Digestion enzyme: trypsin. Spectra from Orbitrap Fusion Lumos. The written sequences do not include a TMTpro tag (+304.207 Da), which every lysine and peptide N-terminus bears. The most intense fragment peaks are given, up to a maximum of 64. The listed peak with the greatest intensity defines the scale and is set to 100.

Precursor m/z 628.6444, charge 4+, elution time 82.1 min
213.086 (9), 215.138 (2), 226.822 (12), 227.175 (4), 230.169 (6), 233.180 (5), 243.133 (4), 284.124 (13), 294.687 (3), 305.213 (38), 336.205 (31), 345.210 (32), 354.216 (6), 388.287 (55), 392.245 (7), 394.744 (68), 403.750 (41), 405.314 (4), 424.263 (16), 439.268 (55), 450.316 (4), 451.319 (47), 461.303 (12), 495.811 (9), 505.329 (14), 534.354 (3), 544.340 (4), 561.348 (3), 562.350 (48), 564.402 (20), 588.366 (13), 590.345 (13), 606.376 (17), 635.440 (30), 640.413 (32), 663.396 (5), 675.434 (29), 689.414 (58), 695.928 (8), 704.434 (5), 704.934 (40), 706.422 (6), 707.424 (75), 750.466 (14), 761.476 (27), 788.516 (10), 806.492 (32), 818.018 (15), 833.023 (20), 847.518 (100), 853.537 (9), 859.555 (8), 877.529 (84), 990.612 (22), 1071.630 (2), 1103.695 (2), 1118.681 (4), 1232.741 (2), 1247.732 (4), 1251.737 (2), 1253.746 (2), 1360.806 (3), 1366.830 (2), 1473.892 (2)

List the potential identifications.
SLTTVALLEKPDALK
Estimated confidence: almost certain

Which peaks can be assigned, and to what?
847.52 [y5]; 877.53 [b6]; 707.42 [b4]; 689.41 [b4-H2O]; 562.35 [internal EK]; 451.32 [y1]; 704.93 [y7^2+]; 305.21 [intact tag]; 640.41 [y6^2+]; 806.49 [b5]; 635.44 [y3]; 675.43 [internal LEK]; 761.48 [y8^2+]; 990.61 [b7]; 833.02 [b10^2+]; 564.40 [y2]; 606.38 [b3]; 424.26 [y5^2+]; 818.02 [y9^2+]; 750.47 [y4]; 505.33 [b2]; 284.12 [internal PDA]; 588.37 [b3-H2O]; 788.52 [internal LLEK]; 853.54 [y10^2+]; 213.09 [internal PD]; 695.93 [y7-H2O^2+]; 392.25 [b1]; 243.13 [internal LE]; 227.18 [internal LL]; 544.34 [internal EK-H2O]; 534.35 [internal EK-CO]; 1103.70 [b8]; 215.14 [internal LT]; 1232.74 [b9]